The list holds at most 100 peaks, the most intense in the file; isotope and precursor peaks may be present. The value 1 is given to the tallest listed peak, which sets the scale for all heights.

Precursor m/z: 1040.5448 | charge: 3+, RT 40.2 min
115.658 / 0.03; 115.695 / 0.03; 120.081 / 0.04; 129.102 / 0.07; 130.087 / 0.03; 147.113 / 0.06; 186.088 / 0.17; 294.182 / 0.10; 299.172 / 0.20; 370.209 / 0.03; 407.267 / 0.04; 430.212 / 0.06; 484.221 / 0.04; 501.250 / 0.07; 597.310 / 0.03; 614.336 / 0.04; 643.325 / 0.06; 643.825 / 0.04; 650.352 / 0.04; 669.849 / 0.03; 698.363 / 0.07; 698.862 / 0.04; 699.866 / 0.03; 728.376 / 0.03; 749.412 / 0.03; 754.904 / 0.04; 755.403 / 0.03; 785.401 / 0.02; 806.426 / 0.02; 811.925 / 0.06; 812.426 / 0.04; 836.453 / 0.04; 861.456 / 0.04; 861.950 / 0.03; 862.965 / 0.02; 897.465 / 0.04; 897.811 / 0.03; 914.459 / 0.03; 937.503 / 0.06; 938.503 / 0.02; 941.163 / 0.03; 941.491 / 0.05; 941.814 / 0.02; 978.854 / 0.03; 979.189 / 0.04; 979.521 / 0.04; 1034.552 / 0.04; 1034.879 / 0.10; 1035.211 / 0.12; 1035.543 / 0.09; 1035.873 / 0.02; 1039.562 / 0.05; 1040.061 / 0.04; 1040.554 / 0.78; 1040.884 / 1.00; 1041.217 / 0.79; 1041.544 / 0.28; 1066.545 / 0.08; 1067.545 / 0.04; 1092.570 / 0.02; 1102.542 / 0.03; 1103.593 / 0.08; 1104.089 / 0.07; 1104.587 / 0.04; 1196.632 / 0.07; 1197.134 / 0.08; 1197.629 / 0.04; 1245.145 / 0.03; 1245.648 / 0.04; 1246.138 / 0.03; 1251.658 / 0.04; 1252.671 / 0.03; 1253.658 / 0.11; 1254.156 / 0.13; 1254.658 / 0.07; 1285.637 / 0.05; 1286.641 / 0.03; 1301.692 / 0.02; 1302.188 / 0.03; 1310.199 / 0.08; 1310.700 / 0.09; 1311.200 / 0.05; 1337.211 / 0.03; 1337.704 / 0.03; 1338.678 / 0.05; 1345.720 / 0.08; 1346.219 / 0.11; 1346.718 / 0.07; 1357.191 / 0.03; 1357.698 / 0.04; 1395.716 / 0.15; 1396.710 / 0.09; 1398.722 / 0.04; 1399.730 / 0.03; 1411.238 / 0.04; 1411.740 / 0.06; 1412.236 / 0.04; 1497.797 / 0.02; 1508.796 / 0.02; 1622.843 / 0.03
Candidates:
1) ANLMALNWKNEIVNIGSGKETSVNELFK (0.99)
PTMs: none
Explained intensity: 94%
Bonds covered: 21 of 27
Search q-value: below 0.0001
Protein: UDP-glucose 4-epimerase related (MMP1090, Q6LYA1)
Position in protein: 229-256
Species: Methanococcus maripaludis
Order not shown by the fragments: A1-N2, K9-E11, G18-K19, S22-V23, N24-E25
Fragment assignments:
120.08 immonium F
129.10 y1-H2O
130.09 y1-NH3
147.11 y1
186.09 b2
294.18 y2
299.17 b3
407.27 y3
430.21 b4
484.22 b5-NH3
501.25 b5
597.31 b6-NH3
614.34 b6
643.33 b11++
643.83 b11++ isotope
650.35 y5
669.85 y12++
698.36 y13++
698.86 y13++ isotope
728.38 b7
754.90 y14++
755.40 y14++ isotope
806.43 b14++
811.93 y15++
812.43 y15++ isotope
836.45 y7
861.46 y16++
861.95 y16++ isotope
862.97 b15++
914.46 b8
937.50 y8
938.50 y8 isotope
941.16 y25+++
941.49 y25+++ isotope
978.85 y26+++
979.19 y26+++ isotope
979.52 y26+++ 2nd isotope
1034.55 prec-H2O+++
1034.88 prec-NH3+++
1035.21 prec-NH3+++ isotope
1035.54 prec-NH3+++ 2nd isotope
1035.87 prec-NH3+++ 3rd isotope
1040.55 prec+++
1040.88 prec+++ isotope
1041.22 prec+++ 2nd isotope
1041.54 prec+++ 3rd isotope
1066.55 y9
1067.55 y9 isotope
1103.59 y20++
1104.09 y20++ isotope
1104.59 y20++ 2nd isotope
1196.63 y21++
1197.13 y21++ isotope
1197.63 y21++ 2nd isotope
1245.15 y22-NH3++
1245.65 y22-NH3++ isotope
1251.66 y11
1252.67 y11 isotope
1253.66 y22++
1254.16 y22++ isotope
1254.66 y22++ 2nd isotope
1285.64 b11
1286.64 b11 isotope
1301.69 y23-NH3++
1302.19 y23-NH3++ isotope
1310.20 y23++
1310.70 y23++ isotope
1311.20 y23++ 2nd isotope
1337.21 y24-NH3++
1337.70 y24-NH3++ isotope
1345.72 y24++
1346.22 y24++ isotope
1346.72 y24++ 2nd isotope
1357.19 b25++
1357.70 b25++ isotope
1395.72 y13
1396.71 y13 isotope
1398.72 b12
1399.73 b12 isotope
1411.24 y25++
1411.74 y25++ isotope
1412.24 y25++ 2nd isotope
1497.80 b13
1508.80 y14
1622.84 y15

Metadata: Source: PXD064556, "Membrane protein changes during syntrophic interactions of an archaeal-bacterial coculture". Species listed for the study: Nitratidesulfovibrio vulgaris str. Hildenborough and Methanococcus maripaludis S2. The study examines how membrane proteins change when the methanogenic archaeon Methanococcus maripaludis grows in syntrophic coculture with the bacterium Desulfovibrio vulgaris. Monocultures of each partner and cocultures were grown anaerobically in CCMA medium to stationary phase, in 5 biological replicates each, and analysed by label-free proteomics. Conditions of this sample: treatment: monoculture; material: whole cells; medium: CCMA medium, anaerobic, 37 °C; time: stationary phase. The digesting enzyme was trypsin. MS/MS on Orbitrap Exploris 480, fragmentation by HCD.